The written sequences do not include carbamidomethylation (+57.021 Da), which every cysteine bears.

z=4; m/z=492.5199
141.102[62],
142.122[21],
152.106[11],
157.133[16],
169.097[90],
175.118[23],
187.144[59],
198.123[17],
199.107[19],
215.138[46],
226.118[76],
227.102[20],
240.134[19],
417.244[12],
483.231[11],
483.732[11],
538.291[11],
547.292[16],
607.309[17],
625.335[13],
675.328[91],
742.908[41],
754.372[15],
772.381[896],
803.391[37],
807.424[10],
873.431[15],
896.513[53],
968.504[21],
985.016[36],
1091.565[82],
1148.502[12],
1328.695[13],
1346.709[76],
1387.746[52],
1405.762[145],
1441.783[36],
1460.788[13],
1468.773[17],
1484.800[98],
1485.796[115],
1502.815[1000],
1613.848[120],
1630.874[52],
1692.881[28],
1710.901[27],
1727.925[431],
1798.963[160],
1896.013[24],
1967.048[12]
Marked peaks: 175.118 = y1+ +R, 896.513 = y7+, 1405.762 = y12+, 1502.815 = y13+ +P, 1630.874 = y14+ +Q, 1727.925 = y15+ +P, 1798.963 = y16+ +A, 1896.013 = y17+ +P, 169.097 = b2+ +AP, 240.134 = b3+ +A, 1091.565 = y9-NH3+, 1387.746 = y12-H2O+, 1484.800 = y13-H2O+, 1485.796 = y13-NH3+, 742.908 = y13-H2O++, 1613.848 = y14-NH3+, 807.424 = y14-NH3++, 1710.901 = y15-NH3+, 141.102 = a2+, 1967.048 = precursor+, 198.123 = int PQ-CO, 226.118 = int PQ, 607.309 = int PPSLPD
Best candidate: APAPQPPSLPDRSPRPQR, highly likely
Mods: none
Molecular formula: C85H139N29O25
Calculated monoisotopic mass: 1966.0497 Da
Mass error: +0.4 ppm
Share of listed intensity explained: 63%
Cleavages seen: 8 of 17
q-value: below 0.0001
Source protein: Synaptopodin (SYNPO, Q8N3V7)
Protein's organism: Homo sapiens

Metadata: The sample was prepared from Homo sapiens. The protease used was trypsin. Instrument used: Q Exactive.